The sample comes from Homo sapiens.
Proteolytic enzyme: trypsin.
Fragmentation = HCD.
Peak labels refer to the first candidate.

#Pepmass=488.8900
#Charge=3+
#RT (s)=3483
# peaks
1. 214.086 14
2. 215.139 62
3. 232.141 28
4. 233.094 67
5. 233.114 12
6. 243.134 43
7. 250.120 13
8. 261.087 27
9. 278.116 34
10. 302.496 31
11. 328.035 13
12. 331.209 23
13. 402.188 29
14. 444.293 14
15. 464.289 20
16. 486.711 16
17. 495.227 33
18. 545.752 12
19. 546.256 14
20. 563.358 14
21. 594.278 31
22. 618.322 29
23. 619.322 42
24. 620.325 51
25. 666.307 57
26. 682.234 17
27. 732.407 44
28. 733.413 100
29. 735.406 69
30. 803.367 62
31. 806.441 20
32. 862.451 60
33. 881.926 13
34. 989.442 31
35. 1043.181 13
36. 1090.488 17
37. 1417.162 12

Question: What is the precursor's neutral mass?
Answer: 1463.648 Da, where the mass equals 3 times (m/z − 1.00728).

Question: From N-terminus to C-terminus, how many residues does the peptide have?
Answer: 11 residues in total.

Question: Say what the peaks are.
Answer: y2 at 232.141, y3 at 331.209, y4 at 444.293, y5 at 666.307, y6 at 803.367, y6++ at 402.188, y7 at 989.442, y7++ at 495.227, y8 at 1090.488, y8++ at 545.752, y9++ at 594.278, b2 at 278.116, y7-NH3++ at 486.711, b2-NH3 at 261.087, a2 at 250.120, y8++ isotope at 546.256

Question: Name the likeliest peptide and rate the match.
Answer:
1) YNPTWHC[Cysteinyl]IVGR: 90%

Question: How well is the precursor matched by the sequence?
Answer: Since the calculated m/z is 488.8886, the error works out to +3.0 ppm.